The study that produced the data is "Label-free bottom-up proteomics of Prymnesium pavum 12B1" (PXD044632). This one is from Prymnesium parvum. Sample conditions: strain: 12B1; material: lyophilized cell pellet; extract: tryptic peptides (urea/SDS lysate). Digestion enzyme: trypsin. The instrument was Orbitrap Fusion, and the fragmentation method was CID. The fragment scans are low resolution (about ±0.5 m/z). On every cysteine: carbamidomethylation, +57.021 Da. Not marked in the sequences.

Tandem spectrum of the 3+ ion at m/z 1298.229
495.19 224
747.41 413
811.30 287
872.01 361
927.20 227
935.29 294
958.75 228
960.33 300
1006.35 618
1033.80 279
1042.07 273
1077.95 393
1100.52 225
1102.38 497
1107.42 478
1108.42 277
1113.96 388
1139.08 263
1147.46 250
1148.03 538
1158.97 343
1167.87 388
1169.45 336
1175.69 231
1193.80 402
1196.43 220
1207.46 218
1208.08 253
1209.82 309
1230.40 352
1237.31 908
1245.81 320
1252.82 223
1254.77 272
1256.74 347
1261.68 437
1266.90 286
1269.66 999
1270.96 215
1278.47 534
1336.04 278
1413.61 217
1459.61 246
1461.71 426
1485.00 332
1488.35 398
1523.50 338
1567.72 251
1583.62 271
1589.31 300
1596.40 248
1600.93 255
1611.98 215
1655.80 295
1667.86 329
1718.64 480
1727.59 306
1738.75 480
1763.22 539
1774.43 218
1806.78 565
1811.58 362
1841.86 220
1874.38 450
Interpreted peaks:
y11	1107.42
y16	1667.86
y17	1738.75
y21^2	1042.07
y26^2	1252.82
y30^2	1485.00
y35^2	1727.59
y36^2	1763.22
y38^3	1237.31
b23^2	1077.95
b24^2	1113.96
b27^2	1270.96
b27-H2O^2	1261.68
y36^3 or y25-NH3^2	1175.69
y11 M+1	1108.42
Best candidate: ALPSAGAELDEGYDHAGGVDGGDASLNFVEDDADDAASAK - 90%
Share of listed intensity explained: 26%; Protein's organism: Prymnesium parvum; Residues whose order the peaks leave open: A1-L2, P3-S4, G6-D10, E11-D14, H15-V19, D20-D23, S25-N27, F28-V29, E30-K40